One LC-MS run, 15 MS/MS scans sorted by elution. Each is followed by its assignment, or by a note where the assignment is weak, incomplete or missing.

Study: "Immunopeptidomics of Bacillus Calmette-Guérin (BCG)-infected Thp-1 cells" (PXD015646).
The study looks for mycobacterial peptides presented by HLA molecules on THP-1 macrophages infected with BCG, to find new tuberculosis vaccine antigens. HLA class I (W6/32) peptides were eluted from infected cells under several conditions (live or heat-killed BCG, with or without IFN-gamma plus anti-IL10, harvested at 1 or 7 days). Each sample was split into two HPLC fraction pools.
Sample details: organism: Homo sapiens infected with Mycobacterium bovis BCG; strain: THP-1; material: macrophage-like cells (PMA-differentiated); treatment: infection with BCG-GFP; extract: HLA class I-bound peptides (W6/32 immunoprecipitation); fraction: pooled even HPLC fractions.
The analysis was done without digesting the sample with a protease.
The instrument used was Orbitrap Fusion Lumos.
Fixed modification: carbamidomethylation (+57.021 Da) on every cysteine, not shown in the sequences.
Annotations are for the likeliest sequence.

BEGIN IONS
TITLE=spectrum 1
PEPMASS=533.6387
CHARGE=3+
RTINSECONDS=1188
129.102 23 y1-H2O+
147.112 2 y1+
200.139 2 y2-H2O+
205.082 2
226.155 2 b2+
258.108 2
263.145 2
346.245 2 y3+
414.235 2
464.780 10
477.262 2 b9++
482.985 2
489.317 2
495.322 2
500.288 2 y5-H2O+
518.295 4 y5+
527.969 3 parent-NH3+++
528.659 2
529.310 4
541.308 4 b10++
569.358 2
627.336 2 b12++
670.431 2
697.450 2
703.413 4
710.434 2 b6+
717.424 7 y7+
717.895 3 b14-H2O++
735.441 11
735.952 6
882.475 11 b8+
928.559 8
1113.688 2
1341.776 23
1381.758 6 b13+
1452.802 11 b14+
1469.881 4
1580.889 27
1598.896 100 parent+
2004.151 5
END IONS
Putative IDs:
1. PKRKAEGDAKGDKAK, secure, 99%
Modifications: none | Measured neutral mass: 1597.894 Da

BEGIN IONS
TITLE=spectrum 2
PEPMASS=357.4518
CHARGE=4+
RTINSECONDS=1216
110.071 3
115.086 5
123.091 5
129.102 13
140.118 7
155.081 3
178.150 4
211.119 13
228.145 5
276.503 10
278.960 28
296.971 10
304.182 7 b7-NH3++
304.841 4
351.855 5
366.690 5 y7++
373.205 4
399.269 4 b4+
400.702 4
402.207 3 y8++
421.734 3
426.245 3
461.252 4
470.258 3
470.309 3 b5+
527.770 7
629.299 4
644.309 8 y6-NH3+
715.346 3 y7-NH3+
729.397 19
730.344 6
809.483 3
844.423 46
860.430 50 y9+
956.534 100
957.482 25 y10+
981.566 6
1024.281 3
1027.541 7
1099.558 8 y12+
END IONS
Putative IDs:
1. AKKAAPGAAGSRRAD, probable, 90%
Modifications: none | Measured neutral mass: 1425.778 Da

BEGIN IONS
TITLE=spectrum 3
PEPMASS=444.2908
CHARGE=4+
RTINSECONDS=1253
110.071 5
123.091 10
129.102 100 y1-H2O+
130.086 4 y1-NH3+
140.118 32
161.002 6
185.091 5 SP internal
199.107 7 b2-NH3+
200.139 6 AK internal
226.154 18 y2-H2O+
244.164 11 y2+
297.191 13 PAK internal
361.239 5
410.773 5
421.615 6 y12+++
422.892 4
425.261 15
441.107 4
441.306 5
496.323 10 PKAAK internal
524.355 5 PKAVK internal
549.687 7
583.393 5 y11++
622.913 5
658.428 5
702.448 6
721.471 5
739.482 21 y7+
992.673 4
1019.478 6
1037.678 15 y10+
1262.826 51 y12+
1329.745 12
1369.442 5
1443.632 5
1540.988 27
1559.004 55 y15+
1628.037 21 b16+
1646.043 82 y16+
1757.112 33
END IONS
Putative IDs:
1. KSPAKPKAVKPKAAKPK, secure, 98%
Modifications: none | Measured neutral mass: 1773.134 Da

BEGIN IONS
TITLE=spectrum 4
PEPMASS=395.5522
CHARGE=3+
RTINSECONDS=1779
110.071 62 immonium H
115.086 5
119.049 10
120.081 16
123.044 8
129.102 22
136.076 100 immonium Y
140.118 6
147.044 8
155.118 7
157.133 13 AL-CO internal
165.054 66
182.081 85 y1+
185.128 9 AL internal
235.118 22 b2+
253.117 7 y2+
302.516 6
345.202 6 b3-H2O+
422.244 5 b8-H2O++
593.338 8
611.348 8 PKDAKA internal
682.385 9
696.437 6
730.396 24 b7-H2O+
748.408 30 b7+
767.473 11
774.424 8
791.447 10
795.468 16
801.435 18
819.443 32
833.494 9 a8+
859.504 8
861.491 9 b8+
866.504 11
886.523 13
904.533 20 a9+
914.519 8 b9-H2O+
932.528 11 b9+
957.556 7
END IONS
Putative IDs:
1. HPKDAKALAAY, probable, 95%
Modifications: none | Measured neutral mass: 1183.635 Da

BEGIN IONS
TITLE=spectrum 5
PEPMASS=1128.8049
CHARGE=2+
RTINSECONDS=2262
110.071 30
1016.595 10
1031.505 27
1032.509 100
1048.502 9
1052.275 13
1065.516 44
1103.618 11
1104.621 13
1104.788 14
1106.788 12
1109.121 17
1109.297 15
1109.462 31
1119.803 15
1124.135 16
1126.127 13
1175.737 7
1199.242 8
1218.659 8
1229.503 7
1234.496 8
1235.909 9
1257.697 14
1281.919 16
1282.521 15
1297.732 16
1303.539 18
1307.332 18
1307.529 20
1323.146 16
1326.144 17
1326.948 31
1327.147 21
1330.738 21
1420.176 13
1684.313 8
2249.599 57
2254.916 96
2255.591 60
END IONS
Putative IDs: no reliable match
Measured neutral mass: 2255.595 Da

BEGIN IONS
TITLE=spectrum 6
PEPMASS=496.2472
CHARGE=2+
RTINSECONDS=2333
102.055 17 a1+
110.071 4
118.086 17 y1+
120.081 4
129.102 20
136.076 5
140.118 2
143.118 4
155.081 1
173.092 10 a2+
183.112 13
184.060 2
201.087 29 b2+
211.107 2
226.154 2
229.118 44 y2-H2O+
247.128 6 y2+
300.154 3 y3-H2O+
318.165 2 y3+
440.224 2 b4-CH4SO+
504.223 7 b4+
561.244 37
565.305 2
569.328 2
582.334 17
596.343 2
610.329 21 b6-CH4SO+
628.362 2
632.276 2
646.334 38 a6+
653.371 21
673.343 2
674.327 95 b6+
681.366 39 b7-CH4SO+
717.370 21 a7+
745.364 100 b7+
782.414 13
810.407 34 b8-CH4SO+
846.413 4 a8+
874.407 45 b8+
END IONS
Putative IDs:
1. EAM(ox)RIGAEV, probable, 90%
2. RGEMSLAEV, outside chance, 5%
Modifications: oxidation on M3 | Measured neutral mass: 990.480 Da

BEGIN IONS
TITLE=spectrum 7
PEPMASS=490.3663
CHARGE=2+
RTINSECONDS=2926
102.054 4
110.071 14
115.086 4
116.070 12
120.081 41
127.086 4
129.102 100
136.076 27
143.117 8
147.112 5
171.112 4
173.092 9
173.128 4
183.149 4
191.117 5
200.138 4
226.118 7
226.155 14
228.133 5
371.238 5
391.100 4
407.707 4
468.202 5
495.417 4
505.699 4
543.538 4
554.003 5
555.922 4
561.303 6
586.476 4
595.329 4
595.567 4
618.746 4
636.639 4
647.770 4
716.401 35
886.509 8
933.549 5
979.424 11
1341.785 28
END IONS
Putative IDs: not identified
Measured neutral mass: 978.718 Da

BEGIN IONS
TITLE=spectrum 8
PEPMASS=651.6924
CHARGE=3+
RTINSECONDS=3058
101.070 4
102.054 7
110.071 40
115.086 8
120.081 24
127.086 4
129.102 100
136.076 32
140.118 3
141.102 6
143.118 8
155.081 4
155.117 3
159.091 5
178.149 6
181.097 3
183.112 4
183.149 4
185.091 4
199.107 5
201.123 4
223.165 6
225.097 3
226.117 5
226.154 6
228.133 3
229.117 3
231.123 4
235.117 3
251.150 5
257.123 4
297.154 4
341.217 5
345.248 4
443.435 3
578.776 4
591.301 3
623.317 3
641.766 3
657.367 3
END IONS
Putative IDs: no peptide assigned
Measured neutral mass: 1952.055 Da

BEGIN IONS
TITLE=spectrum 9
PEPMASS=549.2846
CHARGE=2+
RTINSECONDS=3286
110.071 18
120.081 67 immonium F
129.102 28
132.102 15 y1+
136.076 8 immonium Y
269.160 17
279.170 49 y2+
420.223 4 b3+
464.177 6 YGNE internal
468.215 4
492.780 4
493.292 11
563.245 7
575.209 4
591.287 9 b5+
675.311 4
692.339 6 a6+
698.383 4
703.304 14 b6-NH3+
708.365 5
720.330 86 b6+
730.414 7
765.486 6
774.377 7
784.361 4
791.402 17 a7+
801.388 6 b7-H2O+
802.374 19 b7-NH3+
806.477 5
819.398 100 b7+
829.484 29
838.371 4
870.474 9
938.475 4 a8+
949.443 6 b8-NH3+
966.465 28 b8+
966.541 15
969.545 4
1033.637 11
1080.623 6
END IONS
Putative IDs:
1. KQYGNEVFL, probable, 95%
Modifications: none | Measured neutral mass: 1096.555 Da

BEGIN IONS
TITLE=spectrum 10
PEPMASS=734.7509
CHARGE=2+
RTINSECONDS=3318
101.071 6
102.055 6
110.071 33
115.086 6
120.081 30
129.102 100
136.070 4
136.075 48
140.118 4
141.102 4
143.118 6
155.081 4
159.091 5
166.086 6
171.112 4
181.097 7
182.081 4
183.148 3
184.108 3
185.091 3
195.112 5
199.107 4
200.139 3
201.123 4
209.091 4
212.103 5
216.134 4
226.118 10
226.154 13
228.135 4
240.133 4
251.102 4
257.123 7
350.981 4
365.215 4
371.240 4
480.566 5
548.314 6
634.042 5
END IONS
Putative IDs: no reliable match
Measured neutral mass: 1467.487 Da

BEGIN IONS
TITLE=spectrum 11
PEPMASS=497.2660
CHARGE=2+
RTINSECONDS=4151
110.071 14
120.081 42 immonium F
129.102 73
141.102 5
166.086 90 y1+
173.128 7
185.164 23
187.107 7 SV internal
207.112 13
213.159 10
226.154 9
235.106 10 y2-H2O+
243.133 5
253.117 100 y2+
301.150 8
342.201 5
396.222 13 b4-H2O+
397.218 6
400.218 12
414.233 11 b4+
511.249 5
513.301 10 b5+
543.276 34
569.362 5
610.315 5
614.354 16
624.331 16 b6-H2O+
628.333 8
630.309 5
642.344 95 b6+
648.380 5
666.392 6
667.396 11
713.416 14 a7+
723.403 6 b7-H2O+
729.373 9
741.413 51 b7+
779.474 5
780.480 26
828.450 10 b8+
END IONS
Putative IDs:
1. NLSVVEVSF, favoured, 75%
2. NLSVVDLSF, outside chance, 20%
Measured neutral mass: 992.517 Da

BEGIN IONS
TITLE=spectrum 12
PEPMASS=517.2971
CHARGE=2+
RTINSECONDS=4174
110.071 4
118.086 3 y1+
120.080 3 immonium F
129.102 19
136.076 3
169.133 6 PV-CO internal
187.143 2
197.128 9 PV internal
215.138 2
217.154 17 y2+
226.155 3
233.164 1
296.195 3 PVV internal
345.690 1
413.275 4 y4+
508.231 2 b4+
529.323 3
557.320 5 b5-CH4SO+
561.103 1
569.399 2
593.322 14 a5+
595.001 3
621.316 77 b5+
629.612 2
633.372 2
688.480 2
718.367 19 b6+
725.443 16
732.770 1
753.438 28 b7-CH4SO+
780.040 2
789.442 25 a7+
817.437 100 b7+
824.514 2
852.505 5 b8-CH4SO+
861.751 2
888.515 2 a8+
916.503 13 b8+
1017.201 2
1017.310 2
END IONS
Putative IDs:
1. RM(ox)FGIPVVV, probable, 95%
Modifications: oxidation on M2 | Measured neutral mass: 1032.580 Da

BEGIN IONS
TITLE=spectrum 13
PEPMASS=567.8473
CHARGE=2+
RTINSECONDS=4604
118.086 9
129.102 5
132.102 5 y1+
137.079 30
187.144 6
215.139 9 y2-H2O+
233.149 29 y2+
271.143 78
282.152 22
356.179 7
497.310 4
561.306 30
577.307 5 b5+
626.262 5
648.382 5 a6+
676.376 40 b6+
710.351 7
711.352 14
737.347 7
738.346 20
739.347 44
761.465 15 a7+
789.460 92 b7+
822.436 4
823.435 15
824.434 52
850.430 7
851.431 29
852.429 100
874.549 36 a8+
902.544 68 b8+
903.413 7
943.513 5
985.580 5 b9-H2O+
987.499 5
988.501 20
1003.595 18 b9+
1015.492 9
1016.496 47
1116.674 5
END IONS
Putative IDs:
1. RLYSGVLITL, probable, 95%
Modifications: none | Measured neutral mass: 1133.680 Da

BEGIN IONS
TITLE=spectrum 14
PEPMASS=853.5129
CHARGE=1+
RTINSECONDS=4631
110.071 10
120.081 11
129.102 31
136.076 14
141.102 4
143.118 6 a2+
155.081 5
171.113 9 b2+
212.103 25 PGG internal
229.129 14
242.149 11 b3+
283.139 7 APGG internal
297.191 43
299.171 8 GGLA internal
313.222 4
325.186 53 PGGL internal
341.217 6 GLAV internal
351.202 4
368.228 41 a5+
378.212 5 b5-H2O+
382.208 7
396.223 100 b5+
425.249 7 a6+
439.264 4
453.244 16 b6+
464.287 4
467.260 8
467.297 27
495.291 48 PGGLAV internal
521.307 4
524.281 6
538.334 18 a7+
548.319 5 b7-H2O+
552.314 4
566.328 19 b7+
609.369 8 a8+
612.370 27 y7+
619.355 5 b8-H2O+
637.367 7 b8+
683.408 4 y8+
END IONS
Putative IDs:
1. GLAPGGLAVV, probable, 95%
Modifications: none | Measured neutral mass: 852.506 Da

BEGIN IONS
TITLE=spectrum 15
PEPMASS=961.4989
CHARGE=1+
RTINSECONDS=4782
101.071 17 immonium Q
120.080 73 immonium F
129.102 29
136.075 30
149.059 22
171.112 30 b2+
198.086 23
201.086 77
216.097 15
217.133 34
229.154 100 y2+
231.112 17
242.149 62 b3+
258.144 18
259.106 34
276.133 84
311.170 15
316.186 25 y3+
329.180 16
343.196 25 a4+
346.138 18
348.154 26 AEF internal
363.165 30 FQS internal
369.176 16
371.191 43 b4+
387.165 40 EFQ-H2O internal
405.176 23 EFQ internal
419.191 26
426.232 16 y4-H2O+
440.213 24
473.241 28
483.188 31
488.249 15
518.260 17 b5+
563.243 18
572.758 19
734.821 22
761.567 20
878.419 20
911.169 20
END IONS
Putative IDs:
1. GLAEFQSPL, probable, 95%
Modifications: none | Measured neutral mass: 960.492 Da